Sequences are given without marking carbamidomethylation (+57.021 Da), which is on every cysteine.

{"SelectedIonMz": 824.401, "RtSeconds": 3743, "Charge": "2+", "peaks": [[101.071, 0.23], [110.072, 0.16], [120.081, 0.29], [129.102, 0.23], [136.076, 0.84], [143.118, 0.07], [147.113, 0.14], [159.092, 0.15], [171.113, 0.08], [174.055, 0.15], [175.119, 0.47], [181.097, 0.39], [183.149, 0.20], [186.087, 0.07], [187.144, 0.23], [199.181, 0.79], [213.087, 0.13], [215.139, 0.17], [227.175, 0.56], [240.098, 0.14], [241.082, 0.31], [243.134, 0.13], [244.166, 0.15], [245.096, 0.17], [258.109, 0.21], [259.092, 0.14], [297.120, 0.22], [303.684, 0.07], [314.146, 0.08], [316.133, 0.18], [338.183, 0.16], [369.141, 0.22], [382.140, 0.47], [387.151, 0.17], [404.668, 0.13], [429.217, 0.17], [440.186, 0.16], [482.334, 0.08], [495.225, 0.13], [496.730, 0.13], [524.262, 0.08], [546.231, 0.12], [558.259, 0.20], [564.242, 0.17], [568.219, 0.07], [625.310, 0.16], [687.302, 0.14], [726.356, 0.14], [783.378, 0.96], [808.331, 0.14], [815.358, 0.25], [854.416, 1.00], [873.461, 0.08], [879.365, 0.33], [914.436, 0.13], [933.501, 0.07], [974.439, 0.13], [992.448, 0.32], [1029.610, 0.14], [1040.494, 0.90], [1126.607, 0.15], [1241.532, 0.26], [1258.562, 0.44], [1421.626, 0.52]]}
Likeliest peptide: LLYW(diox)WAGTTWYR - fairly high
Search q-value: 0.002; Protein match: SUN domain-containing protein 2 (SUN2, Q9UH99); Residues: 179-190; Taxon: Homo sapiens; Measured neutral mass: 1646.787 Da
Identified fragments: 136.076 -> immonium Y; 159.092 -> immonium W; 175.119 -> y1+; 199.181 -> a2+; 227.175 -> b2+; 338.183 -> y2+; 382.140 -> YW(diox) internal; 495.225 -> LYW(diox) internal; 524.262 -> y3+; 568.219 -> YW(diox)W internal; 625.310 -> y4+; 726.356 -> y5+; 783.378 -> y6+; 854.416 -> y7+; 1040.494 -> y8+; 1241.532 -> y9-NH3+; 1258.562 -> y9+; 1421.626 -> y10+

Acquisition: Proteins were cut into peptides with trypsin. The technique used to fragment the peptides was HCD.